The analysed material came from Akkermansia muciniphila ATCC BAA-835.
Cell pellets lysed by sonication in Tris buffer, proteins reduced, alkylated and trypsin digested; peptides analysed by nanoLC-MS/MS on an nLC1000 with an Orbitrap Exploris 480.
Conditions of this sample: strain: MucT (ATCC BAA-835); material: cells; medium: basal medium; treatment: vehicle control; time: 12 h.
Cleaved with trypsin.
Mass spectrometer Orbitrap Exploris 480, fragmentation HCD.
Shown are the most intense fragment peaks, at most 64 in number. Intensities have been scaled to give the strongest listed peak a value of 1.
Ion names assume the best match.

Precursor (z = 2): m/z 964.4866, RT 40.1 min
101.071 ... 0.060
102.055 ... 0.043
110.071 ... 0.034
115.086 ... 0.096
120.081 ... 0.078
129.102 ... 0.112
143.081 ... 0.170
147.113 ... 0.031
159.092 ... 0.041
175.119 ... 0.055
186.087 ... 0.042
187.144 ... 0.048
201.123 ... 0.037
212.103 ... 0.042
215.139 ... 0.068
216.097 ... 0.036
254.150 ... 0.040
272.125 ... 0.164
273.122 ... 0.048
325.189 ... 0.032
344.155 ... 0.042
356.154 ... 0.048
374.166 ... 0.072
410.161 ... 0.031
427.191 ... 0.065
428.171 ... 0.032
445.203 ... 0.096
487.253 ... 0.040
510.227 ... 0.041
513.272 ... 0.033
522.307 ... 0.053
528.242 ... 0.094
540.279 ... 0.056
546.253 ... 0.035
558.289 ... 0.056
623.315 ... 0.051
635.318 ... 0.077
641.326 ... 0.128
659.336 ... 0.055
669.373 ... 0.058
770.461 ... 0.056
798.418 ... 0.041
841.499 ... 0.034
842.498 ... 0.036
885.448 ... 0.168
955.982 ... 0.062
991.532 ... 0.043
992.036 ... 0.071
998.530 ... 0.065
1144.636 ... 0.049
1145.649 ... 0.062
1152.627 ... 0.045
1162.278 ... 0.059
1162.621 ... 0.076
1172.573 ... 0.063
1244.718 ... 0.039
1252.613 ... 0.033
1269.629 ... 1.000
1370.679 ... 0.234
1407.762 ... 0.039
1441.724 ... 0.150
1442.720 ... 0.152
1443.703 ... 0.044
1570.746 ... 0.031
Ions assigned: y1 +R 175.119 | y4 +SLF 522.307 | y5 +F 669.373 | y6 +E 798.418 | y7 +S 885.448 | y8 +I 998.530 | y9 +C(pam) 1172.573 | y10 +P 1269.629 | y10++ 635.318 | y11 +T 1370.679 | y12 +A 1441.724 | b2 +IT 215.139 | b5 +GSQ 487.253 | b6 +A 558.289 | b7 +T 659.336 | y10-NH3 1252.613 | b3-H2O 254.150 | b6-H2O 540.279 | b7-H2O 641.326 | a2 187.144 | int. IS 201.123 | int. SQ 216.097 | int. GSQA 344.155 | int. TGSQ 374.166 | imm. Q 101.071 | imm. E 102.055 | imm. F 120.081 | y12 13C 1442.720
Call: ITGSQATPC(pam)ISEFSLFR (confidence 90%)
Mods: propionamide on C9
Elemental formula: C85H134N22O27S
Calculated mass: 1926.9509 Da
Precursor mass error: +4.0 ppm
Cleavages seen: 11 of 16
Protein: alpha-L-fucosidase (Amuc_0392, B2UNB9)
Taxon: Akkermansia muciniphila
Neutral mass: 1926.959 Da